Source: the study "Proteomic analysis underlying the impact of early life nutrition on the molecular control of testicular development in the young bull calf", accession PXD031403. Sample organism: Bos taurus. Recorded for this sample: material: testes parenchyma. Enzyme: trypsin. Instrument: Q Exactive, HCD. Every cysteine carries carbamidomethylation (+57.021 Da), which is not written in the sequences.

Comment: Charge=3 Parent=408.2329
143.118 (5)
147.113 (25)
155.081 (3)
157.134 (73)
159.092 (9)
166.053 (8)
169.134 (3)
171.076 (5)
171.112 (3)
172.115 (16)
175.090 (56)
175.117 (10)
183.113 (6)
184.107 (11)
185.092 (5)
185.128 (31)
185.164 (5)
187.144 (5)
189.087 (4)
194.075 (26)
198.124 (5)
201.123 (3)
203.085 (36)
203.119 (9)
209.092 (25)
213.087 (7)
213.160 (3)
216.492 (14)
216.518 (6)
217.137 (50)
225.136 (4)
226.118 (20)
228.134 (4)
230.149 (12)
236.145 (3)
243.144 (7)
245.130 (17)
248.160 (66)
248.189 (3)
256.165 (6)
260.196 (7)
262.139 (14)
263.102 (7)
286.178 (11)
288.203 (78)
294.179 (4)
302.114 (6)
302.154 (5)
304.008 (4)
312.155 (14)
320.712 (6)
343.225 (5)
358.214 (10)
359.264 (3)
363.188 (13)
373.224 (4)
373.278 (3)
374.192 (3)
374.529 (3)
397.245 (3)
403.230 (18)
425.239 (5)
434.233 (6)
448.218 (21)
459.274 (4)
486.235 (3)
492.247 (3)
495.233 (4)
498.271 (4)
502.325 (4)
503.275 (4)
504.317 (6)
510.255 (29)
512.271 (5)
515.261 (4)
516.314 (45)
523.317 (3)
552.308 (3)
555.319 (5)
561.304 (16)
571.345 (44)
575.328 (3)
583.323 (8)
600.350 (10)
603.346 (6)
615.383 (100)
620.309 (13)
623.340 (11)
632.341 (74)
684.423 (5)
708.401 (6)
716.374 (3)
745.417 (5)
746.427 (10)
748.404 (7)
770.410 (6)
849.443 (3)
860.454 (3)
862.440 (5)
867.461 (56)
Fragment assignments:
m/z 147.113: y1
m/z 248.160: y2
m/z 363.188: y3
m/z 510.255: y4
m/z 623.340: y5
m/z 770.410: y6
m/z 867.461: y7
m/z 434.233: y7++
m/z 228.134: b2
m/z 600.350: b5
m/z 230.149: y2-H2O
m/z 492.247: y4-H2O
m/z 849.443: y7-H2O
m/z 583.323: b5-NH3
Possible identities:
#1 LNKPFIFDTK (0.99)
Calculated monoisotopic mass: 1221.6758 Da; Precursor error: +0.9 ppm; Share of listed intensity explained: 18%; Bond coverage: 8 of 9; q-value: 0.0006; Species: Bos taurus